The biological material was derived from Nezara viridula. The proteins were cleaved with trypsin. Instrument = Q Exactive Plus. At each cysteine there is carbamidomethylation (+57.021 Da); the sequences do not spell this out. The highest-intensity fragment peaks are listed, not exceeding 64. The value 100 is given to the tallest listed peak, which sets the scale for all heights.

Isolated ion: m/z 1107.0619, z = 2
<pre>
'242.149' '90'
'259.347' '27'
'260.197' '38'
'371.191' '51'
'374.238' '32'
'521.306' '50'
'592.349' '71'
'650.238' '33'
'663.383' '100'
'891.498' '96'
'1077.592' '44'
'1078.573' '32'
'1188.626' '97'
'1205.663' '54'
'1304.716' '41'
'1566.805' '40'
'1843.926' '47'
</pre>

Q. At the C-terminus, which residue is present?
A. Leucine or isoleucine, symbol L/I.

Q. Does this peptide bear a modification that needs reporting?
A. Negative.

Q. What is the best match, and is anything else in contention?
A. IQEFEDFVQSVDIAAFNKI
Assignment confidence: 99%

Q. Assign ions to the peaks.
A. b2+ 242.149, y2+ 260.197, b3+ 371.191, y3+ 374.238, y4+ 521.306, y5+ 592.349, y6+ 663.383, y8+ 891.498, y10+ 1077.592, y11-NH3+ 1188.626, y11+ 1205.663, y12+ 1304.716, y14+ 1566.805

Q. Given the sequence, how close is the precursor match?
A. The calculated m/z is 1107.0599, so the error is +1.8 ppm.

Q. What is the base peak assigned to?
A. The peak at m/z 663.383 belongs to y6+, i.e. the last 6 residues (AAFNKI), charge 1+.

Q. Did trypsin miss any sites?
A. 1, C-terminal to K18.